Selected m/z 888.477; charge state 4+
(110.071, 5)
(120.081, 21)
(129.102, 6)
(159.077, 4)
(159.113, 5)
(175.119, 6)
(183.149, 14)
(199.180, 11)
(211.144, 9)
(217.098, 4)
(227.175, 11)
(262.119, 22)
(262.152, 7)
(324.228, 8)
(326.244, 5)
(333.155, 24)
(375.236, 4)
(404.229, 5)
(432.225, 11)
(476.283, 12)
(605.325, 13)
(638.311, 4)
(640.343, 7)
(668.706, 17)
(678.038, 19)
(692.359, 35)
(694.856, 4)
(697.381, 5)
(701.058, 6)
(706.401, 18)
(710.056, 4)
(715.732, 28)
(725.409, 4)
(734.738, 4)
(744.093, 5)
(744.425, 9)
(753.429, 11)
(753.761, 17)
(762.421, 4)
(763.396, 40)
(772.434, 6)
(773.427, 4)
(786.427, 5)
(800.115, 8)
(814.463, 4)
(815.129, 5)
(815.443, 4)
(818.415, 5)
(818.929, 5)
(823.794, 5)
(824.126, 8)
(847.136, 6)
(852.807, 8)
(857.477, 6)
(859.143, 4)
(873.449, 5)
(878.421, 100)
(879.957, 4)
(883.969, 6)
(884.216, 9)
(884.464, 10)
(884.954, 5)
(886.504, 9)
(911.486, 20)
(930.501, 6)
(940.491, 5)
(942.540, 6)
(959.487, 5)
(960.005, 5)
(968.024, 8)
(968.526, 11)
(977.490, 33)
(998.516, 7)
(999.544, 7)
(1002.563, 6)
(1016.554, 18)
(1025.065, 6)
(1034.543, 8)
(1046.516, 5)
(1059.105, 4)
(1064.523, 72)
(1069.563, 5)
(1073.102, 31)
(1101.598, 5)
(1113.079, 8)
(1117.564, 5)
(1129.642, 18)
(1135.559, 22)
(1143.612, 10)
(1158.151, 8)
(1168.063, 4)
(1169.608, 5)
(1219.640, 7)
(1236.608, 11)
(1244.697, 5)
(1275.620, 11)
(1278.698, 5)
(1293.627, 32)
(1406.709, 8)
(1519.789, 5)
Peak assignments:
175.12,y1 +R
262.15,y2 +S
375.24,y3 +L
476.28,y4 +T
605.33,y5 +E
692.36,y6 +S
763.40,y7 +A
878.42,y8 +D
977.49,y9 +V
1064.52,y10 +S
1135.56,y11 +A
1236.61,y12 +T
1293.63,y13 +G
1406.71,y14 +I
1519.79,y15 +L
262.12,b2 +FN
333.16,b3 +A
432.23,b4 +V
773.43,b7 +VNK
1143.61,b10 +IQE
697.38,b12++ +LH
911.49,b16++
960.01,b17++ +P
640.34,b17+++
1016.55,b18++ +I
678.04,b18+++
1073.10,b19++ +L
715.73,b19+++
1129.64,b20++ +I
753.43,b20+++
1158.15,b21++ +G
772.43,b21+++
959.49,y9-H2O
1046.52,y10-H2O
1275.62,y13-H2O
638.31,y13-H2O++
694.86,y14-H2O++
1278.70,b24-H2O++
404.23,a4
883.97,prec-H2O++++
884.22,prec-NH3++++
159.08,internal GT
183.15,internal PI-CO
199.18,internal IL-CO
211.14,internal PI
227.18,internal IL
324.23,internal PIL
110.07,imm H
120.08,imm F
753.76,b20+++ iso1
884.46,prec-NH3++++ iso1
Likeliest peptide: FNAVVNKIQELHDKGQPILIGTASVDASETLSR, 0.99
Calculated mass: 3549.8791 Da; Matched intensity: 72%; From protein: Protein translocase subunit SecA (secA, B2UPV6); Residues: 608-640; Protein's organism: Akkermansia muciniphila; Neutral mass: 3549.879 Da

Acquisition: The sample comes from Akkermansia muciniphila ATCC BAA-835. Sample details: strain: MucT (ATCC BAA-835); material: cells; medium: basal medium; treatment: vehicle control; time: 21 h. Proteins were cut into peptides with trypsin. The peptide ions were fragmented by HCD; the mass spectrometer was Orbitrap Exploris 480.